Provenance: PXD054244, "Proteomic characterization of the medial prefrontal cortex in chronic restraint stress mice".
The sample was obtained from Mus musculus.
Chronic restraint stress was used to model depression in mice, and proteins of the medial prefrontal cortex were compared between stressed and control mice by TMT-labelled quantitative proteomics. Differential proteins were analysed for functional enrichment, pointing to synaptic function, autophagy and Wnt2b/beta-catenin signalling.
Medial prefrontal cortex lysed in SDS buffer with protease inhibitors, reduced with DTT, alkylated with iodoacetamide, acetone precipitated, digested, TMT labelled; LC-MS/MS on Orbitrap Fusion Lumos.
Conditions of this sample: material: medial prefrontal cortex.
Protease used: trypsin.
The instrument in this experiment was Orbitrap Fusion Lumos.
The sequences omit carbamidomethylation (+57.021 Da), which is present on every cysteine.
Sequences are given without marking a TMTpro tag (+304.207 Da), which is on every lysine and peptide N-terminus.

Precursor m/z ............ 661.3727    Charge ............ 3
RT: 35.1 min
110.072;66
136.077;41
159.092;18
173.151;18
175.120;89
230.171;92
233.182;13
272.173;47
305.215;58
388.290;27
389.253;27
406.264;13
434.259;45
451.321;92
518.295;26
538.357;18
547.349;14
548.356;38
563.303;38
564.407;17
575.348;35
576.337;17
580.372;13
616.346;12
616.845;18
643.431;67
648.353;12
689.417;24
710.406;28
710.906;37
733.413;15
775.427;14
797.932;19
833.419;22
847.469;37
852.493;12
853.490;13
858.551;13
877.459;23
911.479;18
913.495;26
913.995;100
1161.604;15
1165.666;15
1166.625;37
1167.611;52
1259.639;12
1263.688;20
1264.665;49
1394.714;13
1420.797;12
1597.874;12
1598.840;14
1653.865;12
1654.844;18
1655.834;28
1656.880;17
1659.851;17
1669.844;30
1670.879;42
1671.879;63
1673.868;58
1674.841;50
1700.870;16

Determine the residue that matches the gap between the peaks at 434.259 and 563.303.
Between the peaks lies a gap of 129.044, matching glutamate (E), for which the residue mass is 129.043.

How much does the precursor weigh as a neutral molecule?
1981.096 Da, obtained as 3 × (m/z − 1.00728).

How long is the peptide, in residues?
Peptide length = 11 residues.

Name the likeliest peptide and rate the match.
1. EEPGKWEELTR (0.90)

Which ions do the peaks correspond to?
159.09: immonium W
175.12: y1
305.22: cleaved tag
389.25: y3
406.26: a1
434.26: b1
518.30: y4
563.30: b2
575.35: b5(2+)
710.41: y9(2+)
710.91: y9(2+)+i
833.42: y6

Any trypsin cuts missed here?
1, on the C-terminal side of K5.

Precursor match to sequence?
Theoretical m/z 661.3661; mass error +9.9 ppm.